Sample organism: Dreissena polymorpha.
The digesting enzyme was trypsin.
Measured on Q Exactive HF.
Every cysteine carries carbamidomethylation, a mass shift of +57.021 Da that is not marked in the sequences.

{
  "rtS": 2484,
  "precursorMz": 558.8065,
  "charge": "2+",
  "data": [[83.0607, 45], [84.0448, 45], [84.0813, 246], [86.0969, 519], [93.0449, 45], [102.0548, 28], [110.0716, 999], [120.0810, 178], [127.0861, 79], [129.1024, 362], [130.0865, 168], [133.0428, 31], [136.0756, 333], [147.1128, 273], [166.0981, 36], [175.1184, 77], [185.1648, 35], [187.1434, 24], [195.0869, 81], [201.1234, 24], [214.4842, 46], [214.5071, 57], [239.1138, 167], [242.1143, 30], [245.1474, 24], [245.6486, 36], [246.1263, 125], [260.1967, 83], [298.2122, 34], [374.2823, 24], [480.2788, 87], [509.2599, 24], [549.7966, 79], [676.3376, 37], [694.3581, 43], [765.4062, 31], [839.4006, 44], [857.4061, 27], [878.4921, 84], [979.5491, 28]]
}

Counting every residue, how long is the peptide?
Length: 10 residues.

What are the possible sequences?
HTLAVDGYIK, probability 0.99

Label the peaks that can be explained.
m/z 110.0716: imm H
m/z 86.0969: imm L/I
m/z 129.1024: y1-H2O
m/z 136.0756: imm Y
m/z 147.1128: y1
m/z 84.0813: imm K-NH3
m/z 130.0865: y1-NH3
m/z 239.1138: b2
m/z 480.2788: y4
m/z 878.4921: y8
m/z 260.1967: y2
m/z 549.7966: parent-H2O++
m/z 839.4006: b8-H2O
m/z 694.3581: b7
m/z 676.3376: b7-H2O
m/z 765.4062: y7
m/z 979.5491: y9
m/z 857.4061: b8